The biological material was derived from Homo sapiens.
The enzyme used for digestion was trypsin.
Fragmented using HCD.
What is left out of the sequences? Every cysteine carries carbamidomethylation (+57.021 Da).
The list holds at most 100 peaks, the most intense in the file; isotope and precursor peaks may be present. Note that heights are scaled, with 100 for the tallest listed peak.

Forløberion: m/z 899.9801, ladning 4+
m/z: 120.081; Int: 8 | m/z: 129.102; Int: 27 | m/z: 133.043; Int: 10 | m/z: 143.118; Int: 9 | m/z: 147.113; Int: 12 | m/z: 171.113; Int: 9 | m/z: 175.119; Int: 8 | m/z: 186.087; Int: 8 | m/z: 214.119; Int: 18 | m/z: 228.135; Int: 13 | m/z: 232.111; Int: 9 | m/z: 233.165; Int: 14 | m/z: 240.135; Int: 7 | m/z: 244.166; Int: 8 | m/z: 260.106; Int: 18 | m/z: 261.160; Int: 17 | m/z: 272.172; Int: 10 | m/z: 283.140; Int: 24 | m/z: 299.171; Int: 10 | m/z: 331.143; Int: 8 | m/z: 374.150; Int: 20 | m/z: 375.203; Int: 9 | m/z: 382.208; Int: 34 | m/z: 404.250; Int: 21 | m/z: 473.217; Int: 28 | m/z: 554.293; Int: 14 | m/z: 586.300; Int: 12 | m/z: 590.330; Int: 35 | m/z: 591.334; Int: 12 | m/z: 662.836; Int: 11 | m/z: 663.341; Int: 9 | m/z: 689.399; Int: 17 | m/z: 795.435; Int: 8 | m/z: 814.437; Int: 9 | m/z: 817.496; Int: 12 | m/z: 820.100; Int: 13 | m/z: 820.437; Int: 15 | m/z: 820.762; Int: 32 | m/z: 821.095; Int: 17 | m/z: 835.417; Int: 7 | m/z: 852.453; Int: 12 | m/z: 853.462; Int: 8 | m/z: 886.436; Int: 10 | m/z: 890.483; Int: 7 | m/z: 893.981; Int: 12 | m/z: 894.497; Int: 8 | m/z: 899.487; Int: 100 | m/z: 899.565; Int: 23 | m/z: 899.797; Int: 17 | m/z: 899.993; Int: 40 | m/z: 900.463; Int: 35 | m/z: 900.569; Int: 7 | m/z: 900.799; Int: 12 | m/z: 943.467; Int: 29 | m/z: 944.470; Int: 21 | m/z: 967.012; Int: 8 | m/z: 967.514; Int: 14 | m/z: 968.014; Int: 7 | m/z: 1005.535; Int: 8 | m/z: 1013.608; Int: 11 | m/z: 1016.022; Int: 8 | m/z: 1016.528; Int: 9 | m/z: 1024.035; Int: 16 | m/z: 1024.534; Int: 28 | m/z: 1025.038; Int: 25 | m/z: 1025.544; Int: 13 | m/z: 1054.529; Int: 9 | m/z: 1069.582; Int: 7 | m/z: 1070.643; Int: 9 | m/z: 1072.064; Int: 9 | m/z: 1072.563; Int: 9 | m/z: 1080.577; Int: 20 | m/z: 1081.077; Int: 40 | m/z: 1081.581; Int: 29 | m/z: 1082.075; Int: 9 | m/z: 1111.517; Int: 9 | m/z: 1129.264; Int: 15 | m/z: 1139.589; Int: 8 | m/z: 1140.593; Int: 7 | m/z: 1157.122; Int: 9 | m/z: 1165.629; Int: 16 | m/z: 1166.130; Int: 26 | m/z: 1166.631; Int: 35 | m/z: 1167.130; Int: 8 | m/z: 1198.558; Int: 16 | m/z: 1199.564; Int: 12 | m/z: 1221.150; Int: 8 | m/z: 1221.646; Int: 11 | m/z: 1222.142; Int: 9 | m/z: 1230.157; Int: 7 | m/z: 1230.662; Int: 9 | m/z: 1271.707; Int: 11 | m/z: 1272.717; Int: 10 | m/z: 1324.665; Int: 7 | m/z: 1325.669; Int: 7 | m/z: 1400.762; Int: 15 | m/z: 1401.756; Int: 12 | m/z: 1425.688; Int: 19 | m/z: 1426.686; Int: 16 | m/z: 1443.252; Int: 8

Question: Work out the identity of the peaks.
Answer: 147.113 is y1; 404.250 is y4; 590.330 is y5; 689.399 is y6; 817.496 is y7; 1013.608 is y9; 1070.643 is y10; 1271.707 is y12; 1400.762 is y13; 967.012 is y17++; 1024.035 is y18++; 1080.577 is y19++; 1165.629 is y21++; 820.100 is y22+++; 214.119 is b2; 374.150 is b3; 473.217 is b4; 586.300 is b5; 943.467 is b9; 1139.589 is b11; 1324.665 is b13; 662.836 is b13++; 129.102 is y1-H2O; 1072.064 is y19-NH3++; 1157.122 is y21-NH3++; 1221.150 is y22-NH3++; 143.118 is int. GI-CO; 171.113 is int. GI; 186.087 is int. QG; 228.135 is int. VQ; 232.111 is int. VC-CO; 260.106 is int. VC; 299.171 is int. QGI; 331.143 is int. WGS; 375.203 is int. INF; 382.208 is int. GPVQ; 120.081 is imm(F); 133.043 is imm(C(cam)); 591.334 is y5 iso1; 663.341 is b13++ iso1; 820.437 is y22+++ iso1; 944.470 is b9 iso1; 967.514 is y17++ iso1; 968.014 is y17++ iso2; 1024.534 is y18++ iso1; 1025.038 is y18++ iso2; 1025.544 is y18++ iso3; 1072.563 is y19-NH3++ iso1; 1081.077 is y19++ iso1; 1081.581 is y19++ iso2; 1082.075 is y19++ iso3; 1140.593 is b11 iso1; 1166.130 is y21++ iso1; 1166.631 is y21++ iso2; 1167.130 is y21++ iso3; 1221.646 is y22-NH3++ iso1; 1222.142 is y22-NH3++ iso2; 1272.717 is y12 iso1; 1325.669 is b13 iso1; 1401.756 is y13 iso1

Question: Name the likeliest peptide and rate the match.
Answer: (carb)-AVCVLKGDGPVQGIINFEQKESNGPVKVWGSIK
Posterior probability: 0.99